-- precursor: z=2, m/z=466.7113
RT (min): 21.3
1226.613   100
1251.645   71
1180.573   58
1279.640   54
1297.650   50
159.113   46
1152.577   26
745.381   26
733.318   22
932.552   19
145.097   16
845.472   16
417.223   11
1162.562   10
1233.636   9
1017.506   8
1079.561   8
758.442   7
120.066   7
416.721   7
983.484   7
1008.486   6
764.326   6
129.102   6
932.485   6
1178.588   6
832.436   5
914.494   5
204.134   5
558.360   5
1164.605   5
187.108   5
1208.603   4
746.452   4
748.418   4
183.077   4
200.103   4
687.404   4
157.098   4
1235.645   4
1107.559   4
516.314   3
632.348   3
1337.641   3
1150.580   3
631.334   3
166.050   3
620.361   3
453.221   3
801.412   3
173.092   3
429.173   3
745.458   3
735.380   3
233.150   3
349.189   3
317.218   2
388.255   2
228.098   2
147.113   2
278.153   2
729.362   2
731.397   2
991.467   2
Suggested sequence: AQGPDDAKM 0.80
Neutral mass: 931.408 Da
Explained peaks:
  183.08 b2-17
  200.10 b2
  278.15 y2
  349.19 y3
  733.32 y7

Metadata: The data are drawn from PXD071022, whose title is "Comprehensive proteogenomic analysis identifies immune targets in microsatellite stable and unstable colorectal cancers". Organism of origin: Homo sapiens. Measurement was carried out with no protease digestion. Which instrument? Orbitrap Ascend.